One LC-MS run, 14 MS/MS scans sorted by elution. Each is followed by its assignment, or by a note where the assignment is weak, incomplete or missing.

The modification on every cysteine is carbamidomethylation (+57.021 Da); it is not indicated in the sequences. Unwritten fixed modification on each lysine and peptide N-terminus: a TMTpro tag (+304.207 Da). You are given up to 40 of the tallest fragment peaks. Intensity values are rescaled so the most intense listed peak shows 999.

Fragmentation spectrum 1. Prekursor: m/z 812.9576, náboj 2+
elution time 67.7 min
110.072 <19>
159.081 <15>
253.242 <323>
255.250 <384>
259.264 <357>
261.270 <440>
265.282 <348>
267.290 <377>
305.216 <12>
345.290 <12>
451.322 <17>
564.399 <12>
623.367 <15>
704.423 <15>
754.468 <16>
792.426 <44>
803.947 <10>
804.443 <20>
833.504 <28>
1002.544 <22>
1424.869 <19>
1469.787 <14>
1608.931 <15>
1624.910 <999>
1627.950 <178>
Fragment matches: 305.216 tag ion, 451.322 y1, 623.367 y3, 792.426 b6, 803.947 prec-H2O++, 804.443 prec-NH3++, 833.504 y5, 1002.544 b8, 1624.910 prec
Ranked matches: {"TTGGGNPIGDK": 0.55}

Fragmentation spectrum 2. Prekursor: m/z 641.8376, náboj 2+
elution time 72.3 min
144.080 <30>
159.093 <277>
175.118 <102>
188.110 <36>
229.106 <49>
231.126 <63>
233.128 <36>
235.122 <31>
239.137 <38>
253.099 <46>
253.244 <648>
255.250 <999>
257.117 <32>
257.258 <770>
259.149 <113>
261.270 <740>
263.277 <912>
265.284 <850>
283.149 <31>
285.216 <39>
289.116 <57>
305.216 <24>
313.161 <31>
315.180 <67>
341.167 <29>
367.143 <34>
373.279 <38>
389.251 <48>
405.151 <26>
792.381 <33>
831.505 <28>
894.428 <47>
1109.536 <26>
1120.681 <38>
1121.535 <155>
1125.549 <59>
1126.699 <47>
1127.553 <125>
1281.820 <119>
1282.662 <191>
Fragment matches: 159.093 Imm-W, 175.118 y1, 305.216 tag ion, 389.251 y3, 792.381 y8, 894.428 b6
Ranked matches: {"WGSGSDTLR": 0.50}

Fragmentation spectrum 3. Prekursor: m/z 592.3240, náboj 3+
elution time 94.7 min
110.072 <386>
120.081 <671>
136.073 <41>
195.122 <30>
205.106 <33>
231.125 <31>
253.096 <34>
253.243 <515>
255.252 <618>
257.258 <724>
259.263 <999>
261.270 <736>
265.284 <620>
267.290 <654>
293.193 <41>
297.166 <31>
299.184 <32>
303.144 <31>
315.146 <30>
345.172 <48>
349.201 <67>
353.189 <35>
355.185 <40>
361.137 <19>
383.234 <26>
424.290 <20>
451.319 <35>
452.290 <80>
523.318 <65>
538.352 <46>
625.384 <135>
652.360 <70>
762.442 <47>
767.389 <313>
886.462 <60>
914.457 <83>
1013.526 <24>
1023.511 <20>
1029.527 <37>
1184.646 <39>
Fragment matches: 110.072 Imm-H, 120.081 Imm-F, 424.290 a1, 451.319 y1, 523.318 b2, 538.352 y2, 625.384 y3, 652.360 b3, 762.442 y4, 767.389 b4, 886.462 a5, 914.457 b5, 1013.526 b6
Ranked matches: {"FAEDFVHSSK": 0.99}

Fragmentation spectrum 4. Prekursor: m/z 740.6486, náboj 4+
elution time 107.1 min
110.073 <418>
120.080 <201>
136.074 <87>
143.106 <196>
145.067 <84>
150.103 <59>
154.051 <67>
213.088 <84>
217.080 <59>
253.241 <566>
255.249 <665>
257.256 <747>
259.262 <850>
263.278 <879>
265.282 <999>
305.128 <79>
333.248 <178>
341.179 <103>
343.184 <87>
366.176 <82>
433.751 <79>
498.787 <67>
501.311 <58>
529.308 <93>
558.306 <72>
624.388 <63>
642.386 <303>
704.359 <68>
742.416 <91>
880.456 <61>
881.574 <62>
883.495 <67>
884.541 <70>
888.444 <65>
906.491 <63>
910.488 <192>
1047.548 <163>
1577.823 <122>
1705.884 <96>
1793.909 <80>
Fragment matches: 110.073 Imm-H, 120.080 Imm-F, 498.787 b7++, 501.311 a2, 529.308 b2, 624.388 b3-H2O, 642.386 b3, 742.416 b12++, 883.495 b6, 888.444 y14-H2O++, 910.488 y6, 1047.548 y7, 1577.823 y12, 1793.909 y14
Ranked matches: {"HSLPSGLGLSETQITSHGFDGT(-h2o)K": 0.25, "HSLPSGLGLSETQITSHGFD(-h2o)GTK": 0.15}

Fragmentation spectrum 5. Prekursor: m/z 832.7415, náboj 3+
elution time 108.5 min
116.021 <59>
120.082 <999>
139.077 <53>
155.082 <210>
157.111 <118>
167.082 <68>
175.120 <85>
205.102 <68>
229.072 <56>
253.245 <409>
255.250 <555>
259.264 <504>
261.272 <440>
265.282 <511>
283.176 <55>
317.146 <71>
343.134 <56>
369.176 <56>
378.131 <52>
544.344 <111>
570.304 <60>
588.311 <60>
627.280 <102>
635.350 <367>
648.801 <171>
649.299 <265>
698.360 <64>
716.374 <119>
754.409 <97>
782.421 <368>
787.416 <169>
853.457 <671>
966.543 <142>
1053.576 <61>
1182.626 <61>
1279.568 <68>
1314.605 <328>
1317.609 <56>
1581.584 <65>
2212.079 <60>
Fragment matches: 120.082 Imm-F, 155.082 int PG, 175.120 y1, 570.304 y6-H2O, 588.311 y6, 635.350 b3, 648.801 y15-H2O++, 649.299 y15-NH3++, 698.360 y8-H2O, 716.374 y8, 782.421 b4, 787.416 y9, 853.457 b5, 966.543 b6, 1053.576 b7, 1182.626 b8, 1314.605 y15
Ranked matches: {"IGCFALSEPGNGSDAGAAST(-h2o)TAR": 0.15, "IGCFALSEPGNGSDAGAASTT(-h2o)AR": 0.15, "IGCFALSEPGNGSDAGAAS(-h2o)TTAR": 0.10}

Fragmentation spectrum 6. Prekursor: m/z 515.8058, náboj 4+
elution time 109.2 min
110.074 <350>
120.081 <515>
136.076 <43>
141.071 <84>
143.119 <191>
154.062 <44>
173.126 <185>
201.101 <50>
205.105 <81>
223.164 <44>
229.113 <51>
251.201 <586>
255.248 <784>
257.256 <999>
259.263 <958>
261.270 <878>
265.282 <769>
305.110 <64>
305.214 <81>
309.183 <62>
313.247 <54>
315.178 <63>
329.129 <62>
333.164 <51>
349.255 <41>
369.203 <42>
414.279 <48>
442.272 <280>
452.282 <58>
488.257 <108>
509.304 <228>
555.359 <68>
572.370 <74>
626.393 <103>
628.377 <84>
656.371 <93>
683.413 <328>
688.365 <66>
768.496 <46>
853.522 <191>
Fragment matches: 305.214 tag ion, 414.279 a1, 442.272 b1, 555.359 b2, 626.393 b3, 683.413 b4, 853.522 b6
Ranked matches: {"HLAGLGLTEAIDKN": 0.50}

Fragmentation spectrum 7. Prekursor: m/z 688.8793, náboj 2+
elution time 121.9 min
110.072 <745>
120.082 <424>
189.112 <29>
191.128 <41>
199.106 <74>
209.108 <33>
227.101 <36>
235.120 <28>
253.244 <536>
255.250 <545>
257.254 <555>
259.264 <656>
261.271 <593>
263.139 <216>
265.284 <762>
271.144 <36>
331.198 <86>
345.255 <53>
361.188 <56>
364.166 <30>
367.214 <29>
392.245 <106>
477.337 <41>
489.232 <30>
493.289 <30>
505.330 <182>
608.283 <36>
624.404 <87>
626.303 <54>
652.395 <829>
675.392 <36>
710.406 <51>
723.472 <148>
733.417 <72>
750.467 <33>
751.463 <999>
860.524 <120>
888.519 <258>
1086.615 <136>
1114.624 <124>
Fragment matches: 110.072 Imm-H, 120.082 Imm-F, 199.106 int PE-CO, 227.101 int PE, 235.120 int HP, 263.139 y2, 392.245 b1, 477.337 a2, 489.232 y4, 493.289 b6++, 505.330 b2, 608.283 y5-H2O, 624.404 a3, 626.303 y5, 652.395 b3, 723.472 a4, 751.463 b4, 860.524 a5, 888.519 b5, 1086.615 a7, 1114.624 b7
Ranked matches: {"SIFVHPEPF": 0.99}

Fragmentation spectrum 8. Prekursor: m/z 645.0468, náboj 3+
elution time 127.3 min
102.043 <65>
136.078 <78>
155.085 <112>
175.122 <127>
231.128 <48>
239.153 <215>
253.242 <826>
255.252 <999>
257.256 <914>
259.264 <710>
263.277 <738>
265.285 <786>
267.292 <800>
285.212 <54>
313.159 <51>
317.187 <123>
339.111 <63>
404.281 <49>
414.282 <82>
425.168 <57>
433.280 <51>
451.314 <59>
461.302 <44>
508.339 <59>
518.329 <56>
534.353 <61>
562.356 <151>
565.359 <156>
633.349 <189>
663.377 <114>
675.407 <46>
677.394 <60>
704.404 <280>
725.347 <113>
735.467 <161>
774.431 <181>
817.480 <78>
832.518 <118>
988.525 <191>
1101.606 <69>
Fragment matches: 404.281 b1, 451.314 y1, 461.302 b2, 508.339 y2, 534.353 a3, 562.356 b3, 565.359 y3, 677.394 y11-H2O++, 735.467 y5, 774.431 b5, 832.518 y6, 988.525 b7, 1101.606 b8
Ranked matches: {"VGTPDVDIPGLGGK": 0.90}

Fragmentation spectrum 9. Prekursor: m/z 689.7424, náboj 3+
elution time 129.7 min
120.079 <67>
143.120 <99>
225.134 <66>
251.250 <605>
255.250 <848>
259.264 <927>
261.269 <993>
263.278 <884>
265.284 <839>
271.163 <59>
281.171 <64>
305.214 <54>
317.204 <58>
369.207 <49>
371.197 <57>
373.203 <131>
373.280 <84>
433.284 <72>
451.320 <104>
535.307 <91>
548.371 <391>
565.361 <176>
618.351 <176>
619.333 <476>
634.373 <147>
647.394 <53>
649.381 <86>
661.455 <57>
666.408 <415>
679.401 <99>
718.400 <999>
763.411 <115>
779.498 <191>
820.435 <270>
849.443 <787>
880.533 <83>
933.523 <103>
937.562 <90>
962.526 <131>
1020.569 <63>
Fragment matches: 305.214 tag ion, 451.320 y1, 535.307 b2, 548.371 y2, 634.373 b3, 661.455 y3, 763.411 b4, 820.435 b5, 933.523 b6, 1020.569 b7
Ranked matches: {"TEVEGLSATTLLPK": 0.90}

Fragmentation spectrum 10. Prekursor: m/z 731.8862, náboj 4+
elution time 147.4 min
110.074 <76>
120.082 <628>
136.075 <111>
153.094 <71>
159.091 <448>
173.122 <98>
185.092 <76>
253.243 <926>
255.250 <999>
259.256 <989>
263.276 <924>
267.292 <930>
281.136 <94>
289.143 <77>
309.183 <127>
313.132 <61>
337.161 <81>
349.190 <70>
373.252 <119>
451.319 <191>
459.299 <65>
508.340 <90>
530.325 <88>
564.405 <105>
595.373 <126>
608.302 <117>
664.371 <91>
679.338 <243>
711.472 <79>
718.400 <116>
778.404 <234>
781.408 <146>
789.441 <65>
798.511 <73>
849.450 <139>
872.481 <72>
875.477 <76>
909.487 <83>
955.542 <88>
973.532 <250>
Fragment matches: 120.082 Imm-F, 451.319 y1, 508.340 y2, 530.325 b3, 595.373 y3, 718.400 b5, 789.441 b6, 872.481 b7-H2O, 909.487 y7, 973.532 b8-H2O
Ranked matches: {"PGASTATTISDVFSGTFAGAGESGK": 0.90}

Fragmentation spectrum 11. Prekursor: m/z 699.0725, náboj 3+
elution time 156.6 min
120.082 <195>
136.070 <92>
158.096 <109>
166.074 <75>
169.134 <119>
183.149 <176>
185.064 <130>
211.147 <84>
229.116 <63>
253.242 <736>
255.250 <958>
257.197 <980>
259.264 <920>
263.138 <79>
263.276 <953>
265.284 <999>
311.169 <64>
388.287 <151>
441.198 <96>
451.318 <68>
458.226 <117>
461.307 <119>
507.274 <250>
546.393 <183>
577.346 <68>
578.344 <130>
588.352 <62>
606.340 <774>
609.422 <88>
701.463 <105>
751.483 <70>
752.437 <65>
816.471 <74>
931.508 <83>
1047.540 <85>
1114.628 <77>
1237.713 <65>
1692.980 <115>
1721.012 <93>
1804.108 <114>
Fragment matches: 120.082 Imm-F, 263.138 y2, 461.307 y5++, 507.274 b2, 578.344 a3, 606.340 b3, 816.471 b5, 931.508 b6
Ranked matches: {"DSVPLDDQLKLPF": 0.99}

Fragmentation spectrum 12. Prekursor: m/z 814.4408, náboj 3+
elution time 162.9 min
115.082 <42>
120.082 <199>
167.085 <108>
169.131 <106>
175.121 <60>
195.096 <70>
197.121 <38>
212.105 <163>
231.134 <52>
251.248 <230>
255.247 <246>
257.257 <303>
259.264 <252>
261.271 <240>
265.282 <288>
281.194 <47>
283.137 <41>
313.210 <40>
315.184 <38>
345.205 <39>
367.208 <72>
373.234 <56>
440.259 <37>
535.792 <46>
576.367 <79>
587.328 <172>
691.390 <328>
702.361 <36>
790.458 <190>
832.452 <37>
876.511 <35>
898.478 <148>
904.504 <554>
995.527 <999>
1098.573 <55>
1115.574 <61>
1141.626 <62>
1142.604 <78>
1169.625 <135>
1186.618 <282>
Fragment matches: 120.082 Imm-F, 175.121 y1, 283.137 int PNA, 440.259 y4, 576.367 b3, 587.328 y5, 691.390 b4, 702.361 y6, 790.458 b5, 876.511 a6, 898.478 y8, 904.504 b6, 995.527 y9, 1098.573 b8-NH3, 1142.604 y10, 1169.625 b9-NH3, 1186.618 b9
Ranked matches: {"TGIDVNPNALFPPVDFPAPR": 0.99}

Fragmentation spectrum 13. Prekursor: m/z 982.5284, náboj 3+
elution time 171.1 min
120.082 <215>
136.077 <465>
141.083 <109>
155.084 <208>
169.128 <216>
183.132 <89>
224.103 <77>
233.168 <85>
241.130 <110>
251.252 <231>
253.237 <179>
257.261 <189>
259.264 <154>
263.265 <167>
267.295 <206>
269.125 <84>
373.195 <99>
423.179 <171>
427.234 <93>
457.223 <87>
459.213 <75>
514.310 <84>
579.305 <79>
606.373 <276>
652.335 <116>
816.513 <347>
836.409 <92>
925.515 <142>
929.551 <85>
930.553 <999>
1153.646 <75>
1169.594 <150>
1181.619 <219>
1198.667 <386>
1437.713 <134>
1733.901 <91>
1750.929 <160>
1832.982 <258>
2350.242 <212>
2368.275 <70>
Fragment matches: 120.082 Imm-F, 136.077 Imm-Y, 269.125 int NPG, 579.305 y5, 606.373 b3, 652.335 int PVNNQV, 816.513 b5, 836.409 y7, 930.553 b6, 1198.667 b9, 1437.713 y12, 1733.901 b14-NH3, 1750.929 b14, 1832.982 b15-NH3, 2350.242 b19-NH3
Ranked matches: {"ISTPLNPGNPVNNQVFIQEYVANL": 0.90}

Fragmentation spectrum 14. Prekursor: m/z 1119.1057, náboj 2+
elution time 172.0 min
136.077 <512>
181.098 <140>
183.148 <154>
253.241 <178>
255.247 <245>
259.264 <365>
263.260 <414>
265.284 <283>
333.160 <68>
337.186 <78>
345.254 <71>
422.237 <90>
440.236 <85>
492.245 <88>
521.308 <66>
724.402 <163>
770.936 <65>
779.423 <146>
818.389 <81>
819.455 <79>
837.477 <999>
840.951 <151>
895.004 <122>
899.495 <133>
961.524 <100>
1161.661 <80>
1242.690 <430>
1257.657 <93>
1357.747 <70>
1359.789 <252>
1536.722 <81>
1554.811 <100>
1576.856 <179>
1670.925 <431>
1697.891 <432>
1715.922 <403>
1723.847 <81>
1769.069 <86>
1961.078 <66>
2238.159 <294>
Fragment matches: 136.077 Imm-Y, 492.245 int QTVY, 724.402 b4, 819.455 b5-H2O, 837.477 b5, 961.524 y8, 1161.661 b8, 1697.891 b13-H2O, 1715.922 b13
Ranked matches: {"FANSLPINDPLQTVYQL": 0.50}

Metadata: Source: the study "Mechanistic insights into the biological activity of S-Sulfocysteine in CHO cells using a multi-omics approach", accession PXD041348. The biological material was derived from Cricetulus griseus. Sample details: run type: fraction series; strain: CHO-K1 GS; material: cells; extract: tryptic peptides, high pH reversed-phase fraction; fraction: fraction 3. Peptides were generated by digestion with trypsin. The measurements were made on timsTOF Pro.